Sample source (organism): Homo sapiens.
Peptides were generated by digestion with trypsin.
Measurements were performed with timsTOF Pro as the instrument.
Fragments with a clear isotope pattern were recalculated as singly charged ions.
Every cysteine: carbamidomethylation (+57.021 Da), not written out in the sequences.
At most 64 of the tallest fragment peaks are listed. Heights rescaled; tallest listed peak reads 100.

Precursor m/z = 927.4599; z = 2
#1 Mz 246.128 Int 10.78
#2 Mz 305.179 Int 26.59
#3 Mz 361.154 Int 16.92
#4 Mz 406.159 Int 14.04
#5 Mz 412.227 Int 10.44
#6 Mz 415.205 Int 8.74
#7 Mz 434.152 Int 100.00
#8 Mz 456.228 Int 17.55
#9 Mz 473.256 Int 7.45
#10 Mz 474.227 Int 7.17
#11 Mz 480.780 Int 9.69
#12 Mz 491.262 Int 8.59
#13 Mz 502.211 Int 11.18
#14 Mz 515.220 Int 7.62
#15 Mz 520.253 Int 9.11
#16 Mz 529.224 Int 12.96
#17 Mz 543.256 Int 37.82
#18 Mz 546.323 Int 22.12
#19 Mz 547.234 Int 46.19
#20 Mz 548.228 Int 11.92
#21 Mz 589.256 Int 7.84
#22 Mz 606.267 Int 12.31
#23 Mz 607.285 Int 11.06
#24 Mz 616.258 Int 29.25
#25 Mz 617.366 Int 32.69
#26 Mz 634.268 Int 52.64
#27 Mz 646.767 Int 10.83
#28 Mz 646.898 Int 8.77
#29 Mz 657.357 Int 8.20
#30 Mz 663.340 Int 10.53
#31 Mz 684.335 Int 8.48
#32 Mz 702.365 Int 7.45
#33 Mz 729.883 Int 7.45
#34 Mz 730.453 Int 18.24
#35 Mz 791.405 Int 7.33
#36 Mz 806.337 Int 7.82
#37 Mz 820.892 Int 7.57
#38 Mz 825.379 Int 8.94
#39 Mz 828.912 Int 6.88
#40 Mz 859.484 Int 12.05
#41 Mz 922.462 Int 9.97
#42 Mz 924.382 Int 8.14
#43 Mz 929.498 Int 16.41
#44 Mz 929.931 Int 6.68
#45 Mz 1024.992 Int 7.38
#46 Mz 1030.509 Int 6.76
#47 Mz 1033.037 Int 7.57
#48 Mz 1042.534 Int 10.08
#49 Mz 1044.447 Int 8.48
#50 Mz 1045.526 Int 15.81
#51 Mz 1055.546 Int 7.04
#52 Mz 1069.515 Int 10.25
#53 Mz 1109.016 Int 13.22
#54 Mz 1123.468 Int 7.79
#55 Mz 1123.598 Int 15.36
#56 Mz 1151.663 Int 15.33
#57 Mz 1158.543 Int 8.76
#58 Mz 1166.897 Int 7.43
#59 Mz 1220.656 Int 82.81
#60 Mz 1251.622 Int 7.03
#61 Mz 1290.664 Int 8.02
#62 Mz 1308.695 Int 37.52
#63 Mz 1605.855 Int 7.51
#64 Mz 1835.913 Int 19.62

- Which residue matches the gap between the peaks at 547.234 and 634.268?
  Gap: 87.034 | Match: serine (S) | Residue mass: 87.032

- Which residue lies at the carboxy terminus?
  K, lysine.

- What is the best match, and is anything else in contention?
  CLCLSPTYELALQTGK
Match probability: 99%

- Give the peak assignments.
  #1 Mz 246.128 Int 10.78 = a2
#2 Mz 305.179 Int 26.59 = y3
#3 Mz 361.154 Int 16.92 = int(CLS)
#4 Mz 406.159 Int 14.04 = a3
#5 Mz 412.227 Int 10.44 = ?
#6 Mz 415.205 Int 8.74 = ?
#7 Mz 434.152 Int 100.00 = b3
#8 Mz 456.228 Int 17.55 = ?
#9 Mz 473.256 Int 7.45 = ?
#10 Mz 474.227 Int 7.17 = ?
#11 Mz 480.780 Int 9.69 = ?
#12 Mz 491.262 Int 8.59 = ?
#13 Mz 502.211 Int 11.18 = ?
#14 Mz 515.220 Int 7.62 = ?
#15 Mz 520.253 Int 9.11 = ?
#16 Mz 529.224 Int 12.96 = b4-H2O
#17 Mz 543.256 Int 37.82 = ?
#18 Mz 546.323 Int 22.12 = y5
#19 Mz 547.234 Int 46.19 = b4
#20 Mz 548.228 Int 11.92 = ?
#21 Mz 589.256 Int 7.84 = ?
#22 Mz 606.267 Int 12.31 = ?
#23 Mz 607.285 Int 11.06 = ?
#24 Mz 616.258 Int 29.25 = b5-H2O
#25 Mz 617.366 Int 32.69 = y6
#26 Mz 634.268 Int 52.64 = b5
#27 Mz 646.767 Int 10.83 = ?
#28 Mz 646.898 Int 8.77 = ?
#29 Mz 657.357 Int 8.20 = ?
#30 Mz 663.340 Int 10.53 = ?
#31 Mz 684.335 Int 8.48 = ?
#32 Mz 702.365 Int 7.45 = y13-NH3 2+
#33 Mz 729.883 Int 7.45 = ?
#34 Mz 730.453 Int 18.24 = y7
#35 Mz 791.405 Int 7.33 = ?
#36 Mz 806.337 Int 7.82 = ?
#37 Mz 820.892 Int 7.57 = ?
#38 Mz 825.379 Int 8.94 = ?
#39 Mz 828.912 Int 6.88 = ?
#40 Mz 859.484 Int 12.05 = y8
#41 Mz 922.462 Int 9.97 = ?
#42 Mz 924.382 Int 8.14 = ?
#43 Mz 929.498 Int 16.41 = ?
#44 Mz 929.931 Int 6.68 = ?
#45 Mz 1024.992 Int 7.38 = ?
#46 Mz 1030.509 Int 6.76 = ?
#47 Mz 1033.037 Int 7.57 = ?
#48 Mz 1042.534 Int 10.08 = ?
#49 Mz 1044.447 Int 8.48 = ?
#50 Mz 1045.526 Int 15.81 = ?
#51 Mz 1055.546 Int 7.04 = ?
#52 Mz 1069.515 Int 10.25 = ?
#53 Mz 1109.016 Int 13.22 = ?
#54 Mz 1123.468 Int 7.79 = ?
#55 Mz 1123.598 Int 15.36 = y10
#56 Mz 1151.663 Int 15.33 = ?
#57 Mz 1158.543 Int 8.76 = ?
#58 Mz 1166.897 Int 7.43 = ?
#59 Mz 1220.656 Int 82.81 = y11
#60 Mz 1251.622 Int 7.03 = ?
#61 Mz 1290.664 Int 8.02 = y12-NH3
#62 Mz 1308.695 Int 37.52 = ?
#63 Mz 1605.855 Int 7.51 = ?
#64 Mz 1835.913 Int 19.62 = ?

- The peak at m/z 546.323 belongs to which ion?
  The identity of the m/z 546.323 peak is y5: the last 5 residues (LQTGK), charge 1+.

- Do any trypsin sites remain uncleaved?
  No, none.